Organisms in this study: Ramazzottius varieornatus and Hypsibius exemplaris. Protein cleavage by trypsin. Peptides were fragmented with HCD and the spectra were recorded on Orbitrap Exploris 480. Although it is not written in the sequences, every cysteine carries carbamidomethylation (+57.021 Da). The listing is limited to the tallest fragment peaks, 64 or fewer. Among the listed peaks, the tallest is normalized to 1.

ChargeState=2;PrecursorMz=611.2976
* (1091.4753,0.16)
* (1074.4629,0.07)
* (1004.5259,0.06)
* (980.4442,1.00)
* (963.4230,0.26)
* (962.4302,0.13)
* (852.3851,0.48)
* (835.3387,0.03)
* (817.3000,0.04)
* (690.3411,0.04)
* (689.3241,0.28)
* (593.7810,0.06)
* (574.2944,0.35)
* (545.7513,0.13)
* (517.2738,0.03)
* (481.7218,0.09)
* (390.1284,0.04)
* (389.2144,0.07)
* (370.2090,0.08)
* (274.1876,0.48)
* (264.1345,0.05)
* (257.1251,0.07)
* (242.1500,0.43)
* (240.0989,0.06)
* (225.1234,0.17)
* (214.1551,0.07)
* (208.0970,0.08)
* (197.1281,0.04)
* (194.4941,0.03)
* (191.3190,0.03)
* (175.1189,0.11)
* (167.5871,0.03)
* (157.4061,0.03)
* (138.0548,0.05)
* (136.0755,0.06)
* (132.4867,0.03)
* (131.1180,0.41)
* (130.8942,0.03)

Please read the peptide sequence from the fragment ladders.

In neutral form, the 2+ precursor at m/z 611.2976 has a mass of 1220.581 Da.

From the C-terminus, the y series, with water plus one proton (19.018) as its origin:
y1 175.1189: +156.1011 = R
y2 274.1876: +99.0687 = V
y3 389.2144: +115.0268 = D
y4 517.2738: +128.0594 = Q
y5 574.2944: +57.0206 = G
y6 689.3241: +115.0297 = a mass that would fit D
y7 852.3851: +163.0610 = Y
y8 980.4442: +128.0591 = Q
How far from the last y ion to MH+? 241.14 = possibly L/I + Q (order not shown)

With a proton (1.007) as the starting point, the b ladder from the N-terminus reads:
b2 242.1500: +241.1427 = possibly L/I + Q (order not shown)
b3 370.2090: +128.0590 = Q

What the steps support is {241.1427}QY{115.0297}GQDVR; they leave the rest open.

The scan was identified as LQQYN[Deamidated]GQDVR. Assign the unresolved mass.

241.1427 = LQ (calculated 241.143)
115.0297 = N[Deamidated] (calculated 115.027)
Total: 1220.579 Da calculated, 1220.581 Da from the precursor.

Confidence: very strong
What each peak is:
ion	m/z
y8	980.4442
y7	852.3851
y2	274.1876
b2	242.1500
y5	574.2944
y6	689.3241
y8-NH3	963.4230
b2-NH3	225.1234
y9-NH3	1091.4753
y9-H2O 2+	545.7513
y8-H2O	962.4302
y1	175.1189
y8-H2O 2+	481.7218
b3	370.2090
y3	389.2144
a2	214.1551
internal QQ	257.1251
immonium Y	136.0755
y4	517.2738